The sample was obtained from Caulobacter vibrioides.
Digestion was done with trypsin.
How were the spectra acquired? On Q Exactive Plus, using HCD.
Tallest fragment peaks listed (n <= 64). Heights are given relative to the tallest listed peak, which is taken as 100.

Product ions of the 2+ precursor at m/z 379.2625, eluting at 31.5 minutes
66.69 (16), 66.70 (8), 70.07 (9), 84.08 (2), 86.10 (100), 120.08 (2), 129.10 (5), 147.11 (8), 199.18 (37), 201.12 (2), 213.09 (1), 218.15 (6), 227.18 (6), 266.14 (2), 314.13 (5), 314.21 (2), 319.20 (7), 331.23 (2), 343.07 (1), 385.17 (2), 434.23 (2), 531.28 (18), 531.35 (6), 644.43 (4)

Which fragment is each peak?
147.11 = y1 | 218.15 = y2 | 331.23 = y3 | 531.35 = y5 | 644.43 = y6 | 227.18 = b2 | 129.10 = y1-H2O | 201.12 = y2-NH3 | 314.21 = y3-NH3 | 199.18 = a2 | 84.08 = imm(K-NH3) | 86.10 = imm(L/I)

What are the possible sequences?
ILTVLAK [0.99]

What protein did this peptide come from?
Transcription-repair-coupling factor (mfd, A0A0H3C9F5), residues 1145 to 1151.

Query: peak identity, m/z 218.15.
m/z 218.15 is labelled y2, which refers to the last 2 residues (AK), charge 1+.